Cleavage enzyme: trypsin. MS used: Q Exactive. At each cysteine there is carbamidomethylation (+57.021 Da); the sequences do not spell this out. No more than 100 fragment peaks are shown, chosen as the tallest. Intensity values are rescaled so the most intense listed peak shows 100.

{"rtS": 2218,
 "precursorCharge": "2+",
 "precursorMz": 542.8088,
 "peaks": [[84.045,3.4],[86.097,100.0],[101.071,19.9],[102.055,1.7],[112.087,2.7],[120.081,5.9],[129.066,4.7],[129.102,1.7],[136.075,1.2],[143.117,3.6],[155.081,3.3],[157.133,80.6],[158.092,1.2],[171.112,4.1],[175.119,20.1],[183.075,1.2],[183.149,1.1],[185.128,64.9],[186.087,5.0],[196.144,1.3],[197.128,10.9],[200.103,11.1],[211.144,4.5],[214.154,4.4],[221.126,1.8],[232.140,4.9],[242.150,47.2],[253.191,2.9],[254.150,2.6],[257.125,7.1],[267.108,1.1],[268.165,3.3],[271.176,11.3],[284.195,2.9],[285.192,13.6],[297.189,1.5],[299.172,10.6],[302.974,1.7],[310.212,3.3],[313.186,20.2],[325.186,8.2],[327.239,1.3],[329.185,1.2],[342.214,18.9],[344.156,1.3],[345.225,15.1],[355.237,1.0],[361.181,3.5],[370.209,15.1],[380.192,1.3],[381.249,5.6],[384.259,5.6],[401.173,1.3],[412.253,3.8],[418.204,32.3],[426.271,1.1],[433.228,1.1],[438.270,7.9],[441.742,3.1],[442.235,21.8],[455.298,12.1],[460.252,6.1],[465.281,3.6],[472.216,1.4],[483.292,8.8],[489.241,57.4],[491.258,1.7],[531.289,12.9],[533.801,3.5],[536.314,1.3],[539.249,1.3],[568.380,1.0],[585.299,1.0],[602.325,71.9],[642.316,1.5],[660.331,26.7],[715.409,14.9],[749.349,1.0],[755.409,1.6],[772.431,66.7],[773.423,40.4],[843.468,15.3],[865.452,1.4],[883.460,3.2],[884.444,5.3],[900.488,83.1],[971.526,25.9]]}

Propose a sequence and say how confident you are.
* LAGAGLLAGGER (confidence 99%)

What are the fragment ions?
y1 = 175.12 | y3 = 361.18 | y4 = 418.20 | y5 = 489.24 | y6 = 602.33 | y7 = 715.41 | y8 = 772.43 | y9 = 843.47 | y10 = 900.49 | y11 = 971.53 | b2 = 185.13 | b3 = 242.15 | b4 = 313.19 | b5 = 370.21 | b6 = 483.29 | y1-NH3 = 158.09 | y3-NH3 = 344.16 | y4-NH3 = 401.17 | y5-NH3 = 472.22 | y6-NH3 = 585.30 | y8-NH3 = 755.41 | y10-NH3 = 883.46 | y10-H2O^2+ = 441.74 | y10-NH3^2+ = 442.24 | b6-H2O = 465.28 | a2 = 157.13 | a3 = 214.15 | a4 = 285.19 | a5 = 342.21 | a6 = 455.30 | parent-H2O^2+ = 533.80 | internal AG-CO = 101.07 | internal AG = 129.07 | internal GL-CO = 143.12 | internal GL = 171.11 | internal GAG = 186.09 | internal AGA = 200.10 | internal AGAG = 257.13 | internal GLL = 284.20 | internal GAGL = 299.17 | internal AGLL = 355.24 | imm. E-H2O = 84.05 | imm. L/I = 86.10 | imm. E = 102.06 | imm. R-NH3 = 112.09

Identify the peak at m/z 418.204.
You are looking at y4 at m/z 418.204, which corresponds to the last 4 residues (GGER), charge 1+.